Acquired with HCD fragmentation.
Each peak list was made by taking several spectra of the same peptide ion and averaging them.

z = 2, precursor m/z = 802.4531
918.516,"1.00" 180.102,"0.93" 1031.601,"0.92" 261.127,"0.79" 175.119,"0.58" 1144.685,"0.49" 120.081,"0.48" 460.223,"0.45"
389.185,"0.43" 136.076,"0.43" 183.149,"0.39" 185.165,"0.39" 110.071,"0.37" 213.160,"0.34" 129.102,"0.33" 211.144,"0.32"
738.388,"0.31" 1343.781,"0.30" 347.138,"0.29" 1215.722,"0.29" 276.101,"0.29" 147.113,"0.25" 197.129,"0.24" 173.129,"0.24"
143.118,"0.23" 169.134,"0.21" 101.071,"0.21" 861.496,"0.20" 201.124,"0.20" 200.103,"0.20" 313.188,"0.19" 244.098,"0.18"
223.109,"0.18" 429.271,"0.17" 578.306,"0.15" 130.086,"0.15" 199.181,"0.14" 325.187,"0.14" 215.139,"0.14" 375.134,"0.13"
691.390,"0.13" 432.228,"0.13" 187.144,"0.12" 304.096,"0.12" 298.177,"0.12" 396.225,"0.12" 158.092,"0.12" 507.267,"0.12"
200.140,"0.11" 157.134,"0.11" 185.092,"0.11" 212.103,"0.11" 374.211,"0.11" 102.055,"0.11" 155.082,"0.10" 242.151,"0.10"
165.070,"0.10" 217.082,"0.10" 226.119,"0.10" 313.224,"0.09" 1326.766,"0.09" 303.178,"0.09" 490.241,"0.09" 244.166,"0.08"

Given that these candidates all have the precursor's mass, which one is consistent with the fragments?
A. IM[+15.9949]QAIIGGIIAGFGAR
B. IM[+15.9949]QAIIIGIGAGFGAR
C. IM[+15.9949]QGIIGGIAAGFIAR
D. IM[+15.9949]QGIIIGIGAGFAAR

(A)
The number of matched b and y ions is 14 for A, 12 for B, 5 for C and 5 for D.

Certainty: 0.99
Interpreted peaks:
- 101.071: immonium Q
- 120.081: immonium F
- 158.092: y1-NH3
- 175.119: y1
- 197.129: b2-CH4SO
- 200.103: int(QA)
- 242.151: int(IAG)
- 261.127: b2
- 276.101: int(M[+15.9949]Q)
- 303.178: y3
- 313.188: int(QAI)
- 325.187: b3-CH4SO
- 347.138: int(M[+15.9949]QA)
- 389.185: b3
- 396.225: b4-CH4SO
- 432.228: a4
- 460.223: b4
- 490.241: y5-NH3
- 507.267: y5
- 578.306: y6
- 691.390: y7
- 861.496: y9
- 918.516: y10
- 1031.601: y11
- 1144.685: y12
- 1215.722: y13
- 1343.781: y14